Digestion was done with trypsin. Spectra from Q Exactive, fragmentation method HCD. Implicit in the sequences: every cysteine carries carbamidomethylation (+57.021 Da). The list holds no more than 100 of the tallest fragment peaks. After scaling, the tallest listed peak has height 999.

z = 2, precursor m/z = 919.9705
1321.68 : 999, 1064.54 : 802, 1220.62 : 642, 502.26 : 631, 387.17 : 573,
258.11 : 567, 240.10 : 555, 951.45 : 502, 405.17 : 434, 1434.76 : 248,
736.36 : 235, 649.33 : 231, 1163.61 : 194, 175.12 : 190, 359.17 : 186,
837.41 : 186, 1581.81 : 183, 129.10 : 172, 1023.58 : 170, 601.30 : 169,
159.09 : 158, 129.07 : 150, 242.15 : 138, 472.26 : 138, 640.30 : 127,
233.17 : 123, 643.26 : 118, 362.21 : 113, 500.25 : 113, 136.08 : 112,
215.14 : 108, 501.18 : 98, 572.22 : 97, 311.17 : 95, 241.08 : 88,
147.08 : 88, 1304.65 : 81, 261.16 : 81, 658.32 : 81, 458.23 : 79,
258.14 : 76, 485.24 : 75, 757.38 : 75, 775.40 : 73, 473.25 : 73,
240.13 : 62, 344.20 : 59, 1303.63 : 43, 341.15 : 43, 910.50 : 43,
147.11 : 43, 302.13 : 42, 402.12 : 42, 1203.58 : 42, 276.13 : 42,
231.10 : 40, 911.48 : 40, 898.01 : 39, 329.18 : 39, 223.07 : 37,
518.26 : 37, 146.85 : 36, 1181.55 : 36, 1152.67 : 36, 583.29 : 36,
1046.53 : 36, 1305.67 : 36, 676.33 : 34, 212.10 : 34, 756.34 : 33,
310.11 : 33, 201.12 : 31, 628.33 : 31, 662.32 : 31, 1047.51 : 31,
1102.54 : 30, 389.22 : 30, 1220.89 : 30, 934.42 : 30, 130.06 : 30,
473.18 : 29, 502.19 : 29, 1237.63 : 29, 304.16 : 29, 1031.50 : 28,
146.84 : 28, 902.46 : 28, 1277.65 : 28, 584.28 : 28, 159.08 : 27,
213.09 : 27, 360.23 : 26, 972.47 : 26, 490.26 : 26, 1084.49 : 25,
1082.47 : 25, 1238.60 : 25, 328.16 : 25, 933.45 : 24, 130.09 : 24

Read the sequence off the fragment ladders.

Since the precursor at m/z 919.9705 has charge 2+, its neutral mass is 1837.926 Da.

y ladder from the C-terminus, baseline water + proton = 19.018:
y1 175.12: +156.10 = R
y2 304.16: +129.04 = E
y4 502.26: +198.10 = a gap that could be P + T
y5 649.33: +147.07 = F
y6 736.36: +87.03 = S
y7 837.41: +101.05 = T
y8 951.45: +114.04 = N
y9 1064.54: +113.09 = L/I
y10 1163.61: +99.07 = V
y11 1220.62: +57.01 = G
y12 1321.68: +101.06 = T
y13 1434.76: +113.08 = L/I
y14 1581.81: +147.05 = F
MH+ exceeds the last y ion by 257.12, corresponding to a gap that could be A + W, or E + K

Here is the b series, read from the N-terminus and starting from a proton (1.007):
b2 258.11: +257.10 = a gap that could be A + W, or C(+57.02) + P, or E + Q
b3 405.17: +147.06 = F
b4 518.26: +113.09 = L/I
b6 676.33: +158.07 = a gap that could be A + S, or G + T
b7 775.40: +99.07 = V

Result: (257.10 Da)FLTGVLNTSF(198.10 Da)ER, incomplete where a mass is shown. Any L could be I.

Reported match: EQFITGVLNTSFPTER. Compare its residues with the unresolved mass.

EQ weighs 257.101, for the gap of 257.10.
PT weighs 198.100, for the gap of 198.10.
Its calculated mass is 1837.921 Da, and the precursor gives 1837.926.

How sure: 0.99
Ions assigned:
- 175.12: y1
- 304.16: y2
- 502.26: y4
- 649.33: y5
- 736.36: y6
- 837.41: y7
- 951.45: y8
- 1064.54: y9
- 1163.61: y10
- 1220.62: y11
- 1321.68: y12
- 1434.76: y13
- 1581.81: y14
- 258.11: b2
- 405.17: b3
- 518.26: b4
- 676.33: b6
- 775.40: b7
- 485.24: y4-NH3
- 933.45: y8-H2O
- 934.42: y8-NH3
- 1046.53: y9-H2O
- 1047.51: y9-NH3
- 1304.65: y12-NH3
- 240.10: b2-H2O
- 241.08: b2-NH3
- 387.17: b3-H2O
- 500.25: b4-H2O
- 601.30: b5-H2O
- 658.32: b6-H2O
- 757.38: b7-H2O
- 490.26: a4
- 159.08: TG internal
- 213.09: TE-H2O internal
- 215.14: IT internal
- 231.10: TE internal
- 233.17: FI-CO internal
- 240.13: TGV-H2O internal
- 258.14: TGV internal
- 261.16: FI internal
- 276.13: QF internal
- 311.17: LNT-H2O internal
- 329.18: LNT internal
- 344.20: FIT-H2O internal
- 362.21: FIT internal
- 389.22: QFI internal